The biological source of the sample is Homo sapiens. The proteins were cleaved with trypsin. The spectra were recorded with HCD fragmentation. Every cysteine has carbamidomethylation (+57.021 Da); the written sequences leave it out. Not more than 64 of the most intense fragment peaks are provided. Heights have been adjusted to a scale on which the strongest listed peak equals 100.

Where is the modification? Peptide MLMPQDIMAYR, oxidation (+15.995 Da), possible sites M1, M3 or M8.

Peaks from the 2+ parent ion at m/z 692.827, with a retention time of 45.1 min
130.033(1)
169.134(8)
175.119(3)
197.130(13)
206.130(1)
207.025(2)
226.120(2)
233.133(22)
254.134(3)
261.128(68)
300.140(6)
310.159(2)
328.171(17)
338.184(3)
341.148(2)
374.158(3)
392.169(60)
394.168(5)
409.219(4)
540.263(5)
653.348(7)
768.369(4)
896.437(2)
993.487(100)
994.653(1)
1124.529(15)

The location is M1: M[Oxidation]LMPQDIMAYR. M1 fits b2 at 261.128 and y9 at 1124.529; the alternative, M3, fails to. b2 at 261.128, b3 at 392.169 and y8 at 993.487: consistent with M1, not with M8.

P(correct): 99%
Assigned peaks: 175.119 y1 | 338.184 y2 | 409.219 y3 | 540.263 y4 | 653.348 y5 | 768.369 y6 | 896.437 y7 | 993.487 y8 | 1124.529 y9 | 261.128 b2 | 392.169 b3 | 197.130 b2-CH4SO | 328.171 b3-CH4SO | 374.158 b3-H2O | 233.133 a2 | 226.120 int PQ | 341.148 int PQD